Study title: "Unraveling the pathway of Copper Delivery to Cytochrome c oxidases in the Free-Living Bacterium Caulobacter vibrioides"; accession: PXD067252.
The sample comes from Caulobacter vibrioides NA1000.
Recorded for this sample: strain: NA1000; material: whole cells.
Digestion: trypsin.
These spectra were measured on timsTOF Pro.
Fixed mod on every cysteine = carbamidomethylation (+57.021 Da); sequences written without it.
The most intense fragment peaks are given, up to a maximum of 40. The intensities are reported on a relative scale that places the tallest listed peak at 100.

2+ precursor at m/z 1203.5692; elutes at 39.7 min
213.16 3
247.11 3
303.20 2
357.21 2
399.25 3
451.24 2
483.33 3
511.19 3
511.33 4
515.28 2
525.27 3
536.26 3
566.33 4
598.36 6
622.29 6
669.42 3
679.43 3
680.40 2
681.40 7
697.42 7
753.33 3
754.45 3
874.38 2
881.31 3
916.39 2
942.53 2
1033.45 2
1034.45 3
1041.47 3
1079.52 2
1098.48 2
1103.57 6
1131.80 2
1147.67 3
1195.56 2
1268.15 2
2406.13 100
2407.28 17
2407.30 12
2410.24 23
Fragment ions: y6 (622.29); y7 +M (753.33); y8 +Y (916.39); y21 2+ (1033.45); b2 +VL (213.16); b5 +QGL (511.33); b6 +S (598.36); b7 +V (697.42); b8 +G (754.45); b11 +GEY (1103.57); b7-NH3 (680.40); a5 (483.33); p (2406.13)
Peptide: VLQGLSVGGEYGASATYMSEMAGK
Certainty: good, 90%
Runners-up: -
Elemental formula: C103H164N26O36S2; Calculated mass: 2405.1243 Da; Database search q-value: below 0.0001; Protein match: Alpha-ketoglutarate permease (CCNA_01071, A0A0H3C6F0); Position in protein: 127-150; Protein's organism: Caulobacter vibrioides; Neutral mass: 2405.124 Da; Order not fixed by the main ion series: V1-L2, G4-L5, G9-Y11, G12-T16, S19-K24